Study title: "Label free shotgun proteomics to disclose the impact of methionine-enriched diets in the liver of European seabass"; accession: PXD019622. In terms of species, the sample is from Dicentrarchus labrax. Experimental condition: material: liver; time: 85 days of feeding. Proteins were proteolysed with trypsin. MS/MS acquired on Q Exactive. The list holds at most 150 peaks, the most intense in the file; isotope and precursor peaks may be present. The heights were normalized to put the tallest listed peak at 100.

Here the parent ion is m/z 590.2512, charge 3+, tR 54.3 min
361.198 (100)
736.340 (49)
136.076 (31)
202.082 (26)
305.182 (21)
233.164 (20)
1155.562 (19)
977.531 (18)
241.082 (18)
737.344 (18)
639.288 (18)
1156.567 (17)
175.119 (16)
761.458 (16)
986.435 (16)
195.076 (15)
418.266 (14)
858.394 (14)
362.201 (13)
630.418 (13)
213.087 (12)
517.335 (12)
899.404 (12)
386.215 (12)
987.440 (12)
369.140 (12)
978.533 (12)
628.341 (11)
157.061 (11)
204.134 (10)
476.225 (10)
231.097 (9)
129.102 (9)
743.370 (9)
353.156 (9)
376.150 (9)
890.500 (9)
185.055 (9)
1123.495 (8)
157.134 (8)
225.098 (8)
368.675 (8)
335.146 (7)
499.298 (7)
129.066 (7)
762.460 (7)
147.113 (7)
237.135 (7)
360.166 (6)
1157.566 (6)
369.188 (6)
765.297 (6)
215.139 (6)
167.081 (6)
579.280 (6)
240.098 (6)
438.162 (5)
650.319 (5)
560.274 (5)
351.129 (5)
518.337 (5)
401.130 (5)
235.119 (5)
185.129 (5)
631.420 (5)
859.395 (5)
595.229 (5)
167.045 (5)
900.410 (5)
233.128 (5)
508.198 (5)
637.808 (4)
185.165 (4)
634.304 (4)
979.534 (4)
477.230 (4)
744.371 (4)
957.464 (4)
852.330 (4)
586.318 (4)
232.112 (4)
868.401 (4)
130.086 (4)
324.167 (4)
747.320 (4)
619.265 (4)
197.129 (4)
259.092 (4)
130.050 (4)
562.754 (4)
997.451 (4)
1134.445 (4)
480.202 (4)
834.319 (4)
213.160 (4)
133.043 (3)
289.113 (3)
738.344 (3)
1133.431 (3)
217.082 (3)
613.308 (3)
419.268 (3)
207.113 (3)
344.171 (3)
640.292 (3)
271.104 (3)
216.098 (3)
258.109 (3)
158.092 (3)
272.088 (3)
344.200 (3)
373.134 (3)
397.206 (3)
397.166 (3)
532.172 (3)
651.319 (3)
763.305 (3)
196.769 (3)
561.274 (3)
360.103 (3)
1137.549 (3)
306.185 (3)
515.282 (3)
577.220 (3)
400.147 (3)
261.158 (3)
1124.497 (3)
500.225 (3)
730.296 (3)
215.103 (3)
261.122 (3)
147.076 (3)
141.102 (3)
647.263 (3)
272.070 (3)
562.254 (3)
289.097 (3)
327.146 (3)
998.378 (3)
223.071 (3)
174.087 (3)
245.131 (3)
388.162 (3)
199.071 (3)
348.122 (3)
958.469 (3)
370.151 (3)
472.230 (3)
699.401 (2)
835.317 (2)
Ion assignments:
175.119 y1 +R
361.198 y2 +W
476.225 y3 +D
639.288 y4 +Y
736.340 y5 +P
368.675 y5^2
899.404 y6 +Y
986.435 y7 +S
1123.495 y8 +H
562.254 y8^2
259.092 b2 +EE
647.263 b10^2
158.092 y1-NH3
344.171 y2-NH3
747.320 y11-NH3^2
241.082 b2-H2O
369.140 b3-H2O
765.297 b6-H2O
852.330 b7-H2O
508.198 b8-H2O^2
231.097 a2
324.167 VHS internal
376.150 PYD internal
388.162 QC[Carbamidomethyl]V internal
397.166 C[Carbamidomethyl]VH internal
133.043 Imm-C(cam)
136.076 Imm-Y
362.201 y2 iso1
477.230 y3 iso1
562.754 y8^2 iso1
640.292 y4 iso1
737.344 y5 iso1
738.344 y5 iso2
900.410 y6 iso1
987.440 y7 iso1
1124.497 y8 iso1
Best match: EEQC[Carbamidomethyl]VHSYPYDWR (confidence 99%)
PTMs: carbamidomethylation on C4 | Chemical formula: C78H105N21O25S | Calculated monoisotopic mass: 1767.7311 Da | Bond coverage: 9 of 12 | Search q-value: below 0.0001 | Protein match: Isoleucine--tRNA ligase, mitochondrial (iars2, A0A8C4GS66) | Neutral mass: 1767.732 Da